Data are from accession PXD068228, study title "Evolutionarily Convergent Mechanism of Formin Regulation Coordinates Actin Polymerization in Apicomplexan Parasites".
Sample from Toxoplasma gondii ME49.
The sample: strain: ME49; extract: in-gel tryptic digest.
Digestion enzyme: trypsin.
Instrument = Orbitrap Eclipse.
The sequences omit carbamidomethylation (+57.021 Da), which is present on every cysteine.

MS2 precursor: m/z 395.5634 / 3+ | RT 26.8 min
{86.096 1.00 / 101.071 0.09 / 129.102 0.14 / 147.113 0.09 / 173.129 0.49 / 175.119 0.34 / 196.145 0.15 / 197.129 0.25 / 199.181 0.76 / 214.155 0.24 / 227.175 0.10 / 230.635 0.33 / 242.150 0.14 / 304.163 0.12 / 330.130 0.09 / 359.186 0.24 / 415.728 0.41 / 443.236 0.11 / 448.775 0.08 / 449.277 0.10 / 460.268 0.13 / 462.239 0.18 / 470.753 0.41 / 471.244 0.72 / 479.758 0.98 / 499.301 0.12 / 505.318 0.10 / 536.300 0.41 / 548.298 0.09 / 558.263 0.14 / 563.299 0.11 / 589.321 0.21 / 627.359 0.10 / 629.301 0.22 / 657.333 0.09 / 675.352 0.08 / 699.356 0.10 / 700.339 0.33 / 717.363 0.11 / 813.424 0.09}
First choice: LIQLAADRER (confident, 99%)
Molecular formula: C50H89N17O16
Calculated mass: 1183.6673 Da
Mass error: +0.9 ppm
Backbone bonds with an ion: 7 of 9
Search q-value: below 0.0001
Protein match: 60S ribosomal protein L7a, putative (TGME49_313560, A0A125YHF9)
Residues: 35-44
Precursor neutral mass: 1183.668 Da
Order not shown by the fragments: A5-D7
Marked peaks:
86.10,immonium L/I
101.07,immonium Q
175.12,y1
199.18,a2
214.16,int(IQ-CO)
227.18,b2
230.64,y3²⁺
242.15,int(IQ)
304.16,y2
359.19,y6²⁺
415.73,y7²⁺
443.24,y3-NH3
460.27,y3
470.75,y8-H2O²⁺
471.24,y8-NH3²⁺
479.76,y8²⁺
536.30,y9²⁺
558.26,y4-NH3
629.30,y5-NH3
699.36,y6-H2O
700.34,y6-NH3
717.36,y6
813.42,y7-NH3